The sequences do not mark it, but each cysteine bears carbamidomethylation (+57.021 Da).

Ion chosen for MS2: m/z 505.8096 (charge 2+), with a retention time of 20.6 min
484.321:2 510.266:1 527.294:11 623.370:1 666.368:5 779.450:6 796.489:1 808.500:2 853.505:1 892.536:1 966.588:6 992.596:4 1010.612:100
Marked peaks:
y5 527.294
y7 796.489
b4 484.321
y5-NH3 510.266
y6-NH3 666.368
y7-NH3 779.450
y8-NH3 892.536
parent 1010.612
Potential peptides:
1. TLIRPPASR (prob. 0.90)
Monoisotopic mass: 1009.6033 Da
Precursor mass error: +1.4 ppm
Bonds covered: 2 of 8
Species: Caulobacter vibrioides
Residues the ladder does not order: T1-L2, I3-R4, P5-R9

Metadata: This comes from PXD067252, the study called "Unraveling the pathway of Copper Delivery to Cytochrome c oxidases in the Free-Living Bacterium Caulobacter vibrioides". The sample derives from Caulobacter vibrioides NA1000. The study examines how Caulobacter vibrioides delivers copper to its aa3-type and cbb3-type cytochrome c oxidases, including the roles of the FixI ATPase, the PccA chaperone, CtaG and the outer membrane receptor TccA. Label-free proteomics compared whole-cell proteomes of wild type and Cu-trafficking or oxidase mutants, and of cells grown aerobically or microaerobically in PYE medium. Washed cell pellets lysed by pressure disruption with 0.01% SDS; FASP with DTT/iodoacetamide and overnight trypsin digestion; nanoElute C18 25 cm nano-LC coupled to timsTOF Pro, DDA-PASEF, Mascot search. Protease: trypsin. MS/MS acquired on timsTOF Pro.